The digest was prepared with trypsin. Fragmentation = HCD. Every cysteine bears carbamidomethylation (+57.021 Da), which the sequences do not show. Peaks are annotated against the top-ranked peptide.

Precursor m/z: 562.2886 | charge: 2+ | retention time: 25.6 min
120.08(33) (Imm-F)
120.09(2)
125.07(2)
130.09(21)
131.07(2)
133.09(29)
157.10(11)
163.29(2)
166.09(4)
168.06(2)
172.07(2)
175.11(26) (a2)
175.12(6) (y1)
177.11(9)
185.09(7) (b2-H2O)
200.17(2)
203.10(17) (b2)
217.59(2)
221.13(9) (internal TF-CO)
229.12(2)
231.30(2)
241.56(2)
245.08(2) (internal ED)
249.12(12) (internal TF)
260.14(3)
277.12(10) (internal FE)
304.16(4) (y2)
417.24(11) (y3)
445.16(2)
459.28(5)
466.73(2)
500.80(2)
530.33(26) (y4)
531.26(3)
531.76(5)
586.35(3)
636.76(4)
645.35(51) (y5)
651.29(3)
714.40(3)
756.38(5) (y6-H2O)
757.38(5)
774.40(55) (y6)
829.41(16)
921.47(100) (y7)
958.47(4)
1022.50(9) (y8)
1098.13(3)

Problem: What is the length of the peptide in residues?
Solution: It has 9 residues.

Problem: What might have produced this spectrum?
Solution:
#1 TTFEDLIQ[Deamidated]R [99%]

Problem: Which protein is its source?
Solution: Protein transport protein Sec31A (SEC31A, O94979), residues 1121 to 1129.

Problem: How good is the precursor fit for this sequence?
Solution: Computed m/z 562.2851, giving +6.2 ppm error.

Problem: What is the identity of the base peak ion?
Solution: The peak at m/z 921.47 is y7: the last 7 residues (FEDLIQR), charge 1+.

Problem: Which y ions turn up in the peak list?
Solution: y1, y2, y3, y4, y5, y6, y7 and y8.